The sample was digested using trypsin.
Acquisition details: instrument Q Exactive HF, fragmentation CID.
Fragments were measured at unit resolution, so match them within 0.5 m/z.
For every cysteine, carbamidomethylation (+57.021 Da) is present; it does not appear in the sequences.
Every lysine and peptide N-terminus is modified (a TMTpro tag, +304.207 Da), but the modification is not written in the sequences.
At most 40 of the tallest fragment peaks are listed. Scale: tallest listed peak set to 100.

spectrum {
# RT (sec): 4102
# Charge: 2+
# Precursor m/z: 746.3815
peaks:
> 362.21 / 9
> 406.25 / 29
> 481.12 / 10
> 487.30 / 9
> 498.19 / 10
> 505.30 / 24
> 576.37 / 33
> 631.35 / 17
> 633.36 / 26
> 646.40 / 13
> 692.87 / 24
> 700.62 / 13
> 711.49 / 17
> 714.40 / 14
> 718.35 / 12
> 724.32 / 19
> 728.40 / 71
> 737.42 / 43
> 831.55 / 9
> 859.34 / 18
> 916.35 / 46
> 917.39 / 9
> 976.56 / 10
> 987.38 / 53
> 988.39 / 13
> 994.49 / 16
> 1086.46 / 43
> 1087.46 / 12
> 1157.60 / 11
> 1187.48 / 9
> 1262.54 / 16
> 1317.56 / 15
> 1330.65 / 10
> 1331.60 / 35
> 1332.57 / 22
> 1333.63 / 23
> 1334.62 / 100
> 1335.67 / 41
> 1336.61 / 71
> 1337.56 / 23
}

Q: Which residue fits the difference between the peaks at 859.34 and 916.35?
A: The observed gap, 57.01, agrees with the residue mass of glycine (G), 57.02.

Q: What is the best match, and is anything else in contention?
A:
1. TVAGPTYYCR: 99%

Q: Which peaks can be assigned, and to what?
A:
- y3 +YCR, 498.19
- y6 +PTY, 859.34
- y7 +G, 916.35
- y8 +A, 987.38
- y9 +V, 1086.46
- b1 +T, 406.25
- b2 +V, 505.30
- b3 +A, 576.37
- b4 +G, 633.36
- b6 +PT, 831.55
- b7 +Y, 994.49
- b8 +Y, 1157.60
- b9 +C, 1317.56
- y3-NH3, 481.12
- b2-H2O, 487.30
- b7-H2O, 976.56
- p-H2O²⁺, 737.42
- y7 isotope, 917.39
- y8 isotope, 988.39
- y9 isotope, 1087.46

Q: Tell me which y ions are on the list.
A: y3, y6, y7, y8 and y9.

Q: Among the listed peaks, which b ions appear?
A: b1, b2, b3, b4, b6, b7, b8 and b9.

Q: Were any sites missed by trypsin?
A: There are none.

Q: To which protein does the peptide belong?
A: Protein FAM83H (FAM83H, Q6ZRV2), residues 210 to 219.